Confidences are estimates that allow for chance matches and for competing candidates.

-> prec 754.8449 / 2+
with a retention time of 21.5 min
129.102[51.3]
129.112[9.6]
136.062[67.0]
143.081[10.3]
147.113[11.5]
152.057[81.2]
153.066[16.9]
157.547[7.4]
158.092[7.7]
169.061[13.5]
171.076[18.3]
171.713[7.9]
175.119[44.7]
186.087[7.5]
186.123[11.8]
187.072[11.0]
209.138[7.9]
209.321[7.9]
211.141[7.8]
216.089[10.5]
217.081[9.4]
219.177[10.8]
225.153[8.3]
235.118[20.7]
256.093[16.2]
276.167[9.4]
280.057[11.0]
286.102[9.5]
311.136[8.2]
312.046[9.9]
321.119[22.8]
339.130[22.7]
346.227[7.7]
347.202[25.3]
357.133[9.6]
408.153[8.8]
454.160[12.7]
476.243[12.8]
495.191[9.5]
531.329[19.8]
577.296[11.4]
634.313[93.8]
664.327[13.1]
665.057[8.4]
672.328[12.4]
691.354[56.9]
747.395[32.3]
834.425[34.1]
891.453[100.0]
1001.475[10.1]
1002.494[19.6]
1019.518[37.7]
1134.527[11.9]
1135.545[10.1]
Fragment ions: 129.112 immonium R, 158.092 y1-NH3+, 169.061 b2-H2O+, 175.119 y1+, 186.087 internal-QG, 187.072 b2+, 217.081 internal-TD, 256.093 b3-H2O+, 276.167 y2+, 347.202 y3+, 476.243 y4+, 577.296 y5+, 634.313 y6+, 747.395 y7+, 834.425 y8+, 891.453 y9+, 1002.494 y10-NH3+, 1019.518 y10+, 1134.527 y11+
Putative peptide: EGSTDQGSIGTEATR (very strong)
Chemical formula: C58H97N19O28
Intensity explained: 45%
Cleavages seen: 12 of 14
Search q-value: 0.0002
Measured neutral mass: 1507.675 Da
Peptide ends: one end was not made by the enzyme
Residues whose order the peaks leave open: E1-G2, S3-T4

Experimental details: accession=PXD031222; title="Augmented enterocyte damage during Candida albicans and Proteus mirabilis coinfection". Species in the dataset: Candida albicans and Proteus mirabilis HI4320. Sample details: strain: HI4320; medium: KBM cell culture medium; treatment: none (unconditioned medium); time: 5 h. The proteins were cleaved with trypsin. The spectra were recorded on Q Exactive HF.